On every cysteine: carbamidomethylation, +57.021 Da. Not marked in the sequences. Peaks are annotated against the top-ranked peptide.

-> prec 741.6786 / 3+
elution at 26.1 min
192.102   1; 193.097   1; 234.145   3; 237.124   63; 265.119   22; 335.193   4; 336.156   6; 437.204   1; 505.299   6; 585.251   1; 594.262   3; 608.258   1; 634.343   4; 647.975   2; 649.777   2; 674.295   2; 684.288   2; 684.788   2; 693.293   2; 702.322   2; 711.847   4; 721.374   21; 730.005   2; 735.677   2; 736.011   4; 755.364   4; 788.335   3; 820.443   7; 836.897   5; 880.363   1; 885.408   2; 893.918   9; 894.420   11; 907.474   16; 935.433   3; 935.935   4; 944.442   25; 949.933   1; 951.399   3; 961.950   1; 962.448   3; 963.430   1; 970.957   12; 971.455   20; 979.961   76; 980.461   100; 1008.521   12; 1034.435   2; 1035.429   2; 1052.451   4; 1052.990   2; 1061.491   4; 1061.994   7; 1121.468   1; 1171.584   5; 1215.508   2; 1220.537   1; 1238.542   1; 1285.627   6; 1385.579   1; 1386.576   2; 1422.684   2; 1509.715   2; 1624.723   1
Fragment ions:
- 980.461: y18^2+ 13C
- 979.961: y18^2+
- 237.124: a2
- 944.442: y17^2+
- 265.119: b2
- 721.374: y7
- 971.455: y18-NH3^2+
- 907.474: y9
- 970.957: y18-H2O^2+
- 1008.521: y10
- 894.420: y16^2+ 13C
- 893.918: y16^2+
- 1061.994: y19^2+ 13C
- 820.443: y8
- 336.156: b3
- 505.299: y5
- 1285.627: y12
- 1171.584: y11
- 836.897: y15^2+
- 1052.451: b9
- 935.935: y17-NH3^2+
- 755.364: y14^2+
- 634.343: y6
- 335.193: y3
- 736.011: precursor-NH3^3+
- 1061.491: y19^2+
- 711.847: y13^2+
- 234.145: y2
- 935.433: y17-H2O^2+
- 1422.684: y13
- 735.677: precursor-H2O^3+
- 1509.715: y14
- 693.293: b12-H2O^2+
- 885.408: y16-NH3^2+
- 1215.508: b10
- 649.777: b11-H2O^2+
- 1034.435: b9-H2O
- 1386.576: b12-H2O 13C
- 608.258: b10^2+
- 1385.579: b12-H2O
- 437.204: b4
Leading candidate: TYATNYSHNYTSVSEGLTSK
P(correct): 99%
Not ruled out: nothing close
Chemical formula: C96H143N25O36
Calculated monoisotopic mass: 2222.0128 Da
Mass error: +0.5 ppm
Explained intensity: 92%
Backbone bonds with an ion: 17 of 19
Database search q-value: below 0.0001
Order not fixed by the main ion series: G16-L17, S19-K20

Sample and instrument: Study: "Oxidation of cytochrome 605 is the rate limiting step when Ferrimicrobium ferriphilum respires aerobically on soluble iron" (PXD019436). The specimen is from Ferrimicrobium acidiphilum DSM 19497. Recorded for this sample: run type: fraction series; strain: DSM 19497; material: cells; fraction: basic reverse phase fraction 08. The proteins were cleaved with trypsin. Which instrument and fragmentation? Orbitrap Fusion and HCD.